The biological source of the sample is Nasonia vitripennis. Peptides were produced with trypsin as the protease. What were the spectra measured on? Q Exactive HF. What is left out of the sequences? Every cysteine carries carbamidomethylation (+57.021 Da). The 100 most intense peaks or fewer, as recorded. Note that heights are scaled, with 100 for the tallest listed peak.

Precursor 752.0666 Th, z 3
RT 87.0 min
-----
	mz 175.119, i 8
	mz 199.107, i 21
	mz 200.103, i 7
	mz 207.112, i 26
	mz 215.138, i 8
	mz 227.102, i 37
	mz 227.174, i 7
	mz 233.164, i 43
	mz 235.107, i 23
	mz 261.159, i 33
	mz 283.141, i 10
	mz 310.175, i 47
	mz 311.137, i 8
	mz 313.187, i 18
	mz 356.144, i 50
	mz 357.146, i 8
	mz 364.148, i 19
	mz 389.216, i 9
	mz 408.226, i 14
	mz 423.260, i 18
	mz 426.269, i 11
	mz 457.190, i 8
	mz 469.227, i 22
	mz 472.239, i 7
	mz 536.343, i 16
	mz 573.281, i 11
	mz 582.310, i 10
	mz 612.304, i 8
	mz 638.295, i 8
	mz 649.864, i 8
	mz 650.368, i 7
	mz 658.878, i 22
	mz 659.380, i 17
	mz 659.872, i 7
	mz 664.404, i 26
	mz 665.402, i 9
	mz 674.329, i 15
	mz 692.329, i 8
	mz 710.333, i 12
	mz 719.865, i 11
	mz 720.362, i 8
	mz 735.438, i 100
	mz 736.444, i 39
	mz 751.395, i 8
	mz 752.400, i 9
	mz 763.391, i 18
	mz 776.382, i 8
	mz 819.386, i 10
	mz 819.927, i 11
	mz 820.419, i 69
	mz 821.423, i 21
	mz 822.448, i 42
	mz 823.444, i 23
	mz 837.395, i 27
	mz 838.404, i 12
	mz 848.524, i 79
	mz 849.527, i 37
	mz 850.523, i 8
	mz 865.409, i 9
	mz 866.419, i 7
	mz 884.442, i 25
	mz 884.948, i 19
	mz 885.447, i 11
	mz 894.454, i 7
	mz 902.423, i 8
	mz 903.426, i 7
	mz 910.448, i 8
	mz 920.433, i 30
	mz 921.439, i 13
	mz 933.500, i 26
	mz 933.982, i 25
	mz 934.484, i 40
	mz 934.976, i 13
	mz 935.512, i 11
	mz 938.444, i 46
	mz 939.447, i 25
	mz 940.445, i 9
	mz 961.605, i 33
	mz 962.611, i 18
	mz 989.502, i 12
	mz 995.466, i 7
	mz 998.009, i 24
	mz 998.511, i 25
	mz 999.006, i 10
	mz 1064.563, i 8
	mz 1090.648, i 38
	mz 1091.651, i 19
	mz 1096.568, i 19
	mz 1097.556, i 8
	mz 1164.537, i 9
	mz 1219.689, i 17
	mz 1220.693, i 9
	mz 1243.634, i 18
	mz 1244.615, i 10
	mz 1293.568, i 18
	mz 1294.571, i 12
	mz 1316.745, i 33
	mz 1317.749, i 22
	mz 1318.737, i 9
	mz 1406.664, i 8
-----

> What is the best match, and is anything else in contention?
- LDKDTTYTPEELLAQLLYK, secure

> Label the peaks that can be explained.
310.175  y2
423.260  y3
536.343  y4
664.404  y5
735.438  y6
848.524  y7
961.605  y8
1090.648  y9
1219.689  y10
1316.745  y11
658.878  y11++
472.239  b4
573.281  b5
674.329  b6
837.395  b7
938.444  b8
1164.537  b10
1406.664  b12
649.864  y11-H2O++
819.386  b7-H2O
920.433  b8-H2O
638.295  b11-H2O++
910.448  a8
313.187  int(LAQ)
356.144  int(PEE)
426.269  int(LLAQ)
457.190  int(TPEE)
469.227  int(PEEL)
582.310  int(PEELL)
357.146  int(PEE) isotope
650.368  y11-H2O++ isotope
659.380  y11++ isotope
665.402  y5 isotope
736.444  y6 isotope
838.404  b7 isotope
849.527  y7 isotope
850.523  y7 2nd isotope
921.439  b8-H2O isotope
939.447  b8 isotope
940.445  b8 2nd isotope
962.611  y8 isotope
1091.651  y9 isotope
1220.693  y10 isotope
1317.749  y11 isotope
Another precursor seems to contribute: LFFYLGPYQEVK (2+, m/z 752.40): b2 261.159, b3 408.226, y7 820.419, y8 933.500, y9 1096.568, y10 1243.634